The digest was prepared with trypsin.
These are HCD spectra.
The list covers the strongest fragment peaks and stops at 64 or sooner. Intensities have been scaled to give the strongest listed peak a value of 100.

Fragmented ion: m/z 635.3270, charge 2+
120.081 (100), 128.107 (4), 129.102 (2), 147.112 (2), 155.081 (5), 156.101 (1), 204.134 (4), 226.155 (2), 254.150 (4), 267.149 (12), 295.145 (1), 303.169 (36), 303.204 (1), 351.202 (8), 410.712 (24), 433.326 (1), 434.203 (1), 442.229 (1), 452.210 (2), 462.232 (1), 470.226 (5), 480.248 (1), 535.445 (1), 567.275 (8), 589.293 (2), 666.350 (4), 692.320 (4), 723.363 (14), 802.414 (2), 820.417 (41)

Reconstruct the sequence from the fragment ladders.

The neutral mass of the precursor (m/z 635.3270, 2+) is 1268.639 Da.

The y ions, taken from the C-terminus, build up from water plus a proton (19.018):
y1 147.112: +128.094 = K
y2 204.134: +57.022 = G
y3 351.202: +147.068 = F
y4 480.248: +129.046 = E
y5 567.275: +87.027 = S
y6 666.350: +99.075 = V
y7 723.363: +57.013 = G
y8 820.417: +97.054 = P
From the last y ion to the whole peptide (MH+): 449.23 = an unread stretch

b-ion series, N-terminus onward, starting at 1.007 (a proton):
b1 156.101: +155.094 = L/I with the terminal +42.01
b2 303.169: +147.068 = F

Given the precursor mass, the b ion at 303.169 and the y ion at 820.417 break bonds that are 147.07 apart: F

So the match is (+42.01)-IFFPGVSEFGK, and its mass works out to 1268.644 Da. The ladders do not distinguish L from I.

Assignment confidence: 99%
Fragment assignments: 120.081 is F immonium, 820.417 is y(8), 303.169 is b(2), 410.712 is y(8)(2+), 723.363 is y(7), 267.149 is internal FF-CO, 567.275 is y(5), 351.202 is y(3), 155.081 is internal PG, 470.226 is internal PGVSE, 666.350 is y(6), 128.107 is a(1), 254.150 is internal PGV, 204.134 is y(2), 802.414 is y(8)-H2O, 129.102 is y(1)-H2O, 147.112 is y(1), 295.145 is internal FF, 480.248 is y(4), 156.101 is b(1), 462.232 is y(4)-H2O